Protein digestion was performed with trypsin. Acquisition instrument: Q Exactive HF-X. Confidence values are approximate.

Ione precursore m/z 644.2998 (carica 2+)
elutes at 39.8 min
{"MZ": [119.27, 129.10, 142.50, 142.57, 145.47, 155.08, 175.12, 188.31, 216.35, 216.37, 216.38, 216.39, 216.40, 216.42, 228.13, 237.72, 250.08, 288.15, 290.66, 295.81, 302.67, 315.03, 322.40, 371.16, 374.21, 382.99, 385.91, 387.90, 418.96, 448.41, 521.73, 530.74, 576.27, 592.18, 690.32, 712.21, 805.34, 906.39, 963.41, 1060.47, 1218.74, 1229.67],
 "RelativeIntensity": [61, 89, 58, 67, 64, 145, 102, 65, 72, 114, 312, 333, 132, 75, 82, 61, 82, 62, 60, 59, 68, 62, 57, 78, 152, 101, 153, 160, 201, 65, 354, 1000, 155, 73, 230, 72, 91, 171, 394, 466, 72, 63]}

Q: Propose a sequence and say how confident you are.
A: GGLPGTDNSDQAR (99%)

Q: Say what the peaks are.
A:
y1 +R 175.12
y3 +QA 374.21
y5 +SD 576.27
y6 +N 690.32
y7 +D 805.34
y8 +T 906.39
y9 +G 963.41
y10 +P 1060.47
y10++ 530.74
b3 +GGL 228.13
y10-H2O++ 521.73
PG internal 155.08
PGTD internal 371.16